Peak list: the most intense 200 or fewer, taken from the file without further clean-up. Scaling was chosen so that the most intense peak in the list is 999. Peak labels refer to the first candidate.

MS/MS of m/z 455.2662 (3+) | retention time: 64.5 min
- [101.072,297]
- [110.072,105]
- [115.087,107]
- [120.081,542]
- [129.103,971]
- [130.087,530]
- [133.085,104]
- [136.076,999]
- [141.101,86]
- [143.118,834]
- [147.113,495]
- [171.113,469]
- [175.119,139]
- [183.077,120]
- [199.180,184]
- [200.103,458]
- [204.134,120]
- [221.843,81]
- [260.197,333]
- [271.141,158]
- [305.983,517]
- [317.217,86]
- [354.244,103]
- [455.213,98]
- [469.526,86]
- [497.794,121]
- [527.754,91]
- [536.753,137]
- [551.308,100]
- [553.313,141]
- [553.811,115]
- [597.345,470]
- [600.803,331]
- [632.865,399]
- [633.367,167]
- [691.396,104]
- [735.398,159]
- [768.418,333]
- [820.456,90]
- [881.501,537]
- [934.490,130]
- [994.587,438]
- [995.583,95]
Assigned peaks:
101.072	Q immonium
110.072	H immonium
129.103	y1-18
130.087	y1-17
143.118	a2
147.113	y1
171.113	b2
200.103	internal AQ
260.197	y2
271.141	internal AAQ
497.794	y7^2+
553.313	y8-17^2+
553.811	y8-17^2+ iso1
597.345	y9^2+
632.865	y10^2+
633.367	y10^2+ iso1
768.418	y5
881.501	y6
994.587	y7
995.583	y7 iso1
Top candidate: VAAQILH(+57.02)WQLK
Est. probability: 0.70
Precursor neutral mass: 1362.777 Da

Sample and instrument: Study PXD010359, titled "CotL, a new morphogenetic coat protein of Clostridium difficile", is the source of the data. Sample from Clostridioides difficile 630. Conditions of this sample: strain: 630; material: spores; extract: total spore proteins, urea 8 M. Protease for the digest: trypsin. Spectra were recorded on Q Exactive HF using HCD fragmentation.